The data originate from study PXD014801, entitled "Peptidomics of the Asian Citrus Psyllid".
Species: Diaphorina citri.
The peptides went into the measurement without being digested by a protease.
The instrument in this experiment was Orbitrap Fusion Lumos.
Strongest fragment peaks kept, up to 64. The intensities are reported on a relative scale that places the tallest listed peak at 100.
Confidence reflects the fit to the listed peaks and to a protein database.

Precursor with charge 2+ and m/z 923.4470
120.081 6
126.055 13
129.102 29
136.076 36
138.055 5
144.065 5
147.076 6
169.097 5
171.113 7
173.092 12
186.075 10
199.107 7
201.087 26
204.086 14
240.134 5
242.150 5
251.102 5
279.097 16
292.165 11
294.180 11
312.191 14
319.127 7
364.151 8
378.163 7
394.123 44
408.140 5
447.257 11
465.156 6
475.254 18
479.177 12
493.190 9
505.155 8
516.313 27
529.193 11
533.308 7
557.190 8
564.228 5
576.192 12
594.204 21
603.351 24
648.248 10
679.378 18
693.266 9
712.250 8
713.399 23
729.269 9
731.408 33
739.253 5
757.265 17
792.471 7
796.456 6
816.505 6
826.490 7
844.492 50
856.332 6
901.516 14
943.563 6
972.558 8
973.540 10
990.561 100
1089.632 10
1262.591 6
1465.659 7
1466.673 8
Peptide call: AEYDDYVPTLYKQLGA (99%)
Elemental formula: C85H124N18O28 | Theoretical neutral mass: 1844.8832 Da | Explained intensity: 67% | Bond coverage: 10 of 15 | Measured neutral mass: 1844.879 Da | Residues the ladder does not order: A1-E2, T9-L10, K12-L14, G15-A16
Fragment ions:
immonium Y	136.076
y_2+	147.076
internal-LG	171.113
a_2+	173.092
internal-PT	199.107
b_2+	201.087
y_3-H2O+	242.150
internal-YD-CO	251.102
internal-YD	279.097
internal-YK	292.165
internal-PTL-H2O	294.180
internal-PTL	312.191
b_3+	364.151
internal-DYV	378.163
internal-YDD	394.123
internal-EYD	408.140
y_8++	447.257
internal-PTLY	475.254
b_4+	479.177
internal-DDYV	493.190
y_5+	516.313
internal-LYKQ	533.308
internal-YDDY	557.190
b_5-H2O+	576.192
b_5+	594.204
internal-PTLYK	603.351
y_6+	679.378
a_6+	729.269
internal-PTLYKQ	731.408
b_6-H2O+	739.253
b_6+	757.265
b_7+	856.332
y_9-H2O+	972.558
y_9-NH3+	973.540
y_9+	990.561
y_10+	1089.632